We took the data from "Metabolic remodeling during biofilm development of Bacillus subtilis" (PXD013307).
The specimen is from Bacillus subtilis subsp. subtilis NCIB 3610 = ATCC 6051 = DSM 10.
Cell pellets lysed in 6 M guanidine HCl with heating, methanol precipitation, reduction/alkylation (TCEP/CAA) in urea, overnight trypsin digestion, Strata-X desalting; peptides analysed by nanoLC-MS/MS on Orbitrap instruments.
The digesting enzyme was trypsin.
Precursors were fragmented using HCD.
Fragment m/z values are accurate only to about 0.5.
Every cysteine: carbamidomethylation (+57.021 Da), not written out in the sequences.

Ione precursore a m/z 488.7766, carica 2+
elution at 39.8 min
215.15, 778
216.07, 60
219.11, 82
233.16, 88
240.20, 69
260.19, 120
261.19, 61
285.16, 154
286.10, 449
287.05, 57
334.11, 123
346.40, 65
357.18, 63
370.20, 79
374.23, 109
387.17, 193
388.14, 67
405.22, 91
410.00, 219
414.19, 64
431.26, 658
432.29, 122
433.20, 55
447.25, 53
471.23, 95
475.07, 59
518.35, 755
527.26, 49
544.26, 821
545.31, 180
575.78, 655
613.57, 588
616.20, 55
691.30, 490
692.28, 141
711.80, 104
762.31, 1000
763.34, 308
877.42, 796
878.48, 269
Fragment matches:
  260.19 y2 +LK
  374.23 y3 +N
  431.26 y4 +G
  544.26 y5 +L
  691.30 y6 +F
  346.40 y6++
  762.31 y7 +A
  877.42 y8 +D
  215.15 b2 +VD
  286.10 b3 +A
  433.20 b4 +F
  357.18 y3-NH3
  414.19 y4-NH3
  527.26 y5-NH3
  405.22 a4
  432.29 y4 13C
  545.31 y5 13C
  692.28 y6 13C
  763.34 y7 13C
  878.48 y8 13C
Sequence: VDAFLGNLK (confident, 99%)
PTMs: none; Calculated mass: 975.5389 Da; Neutral mass: 975.539 Da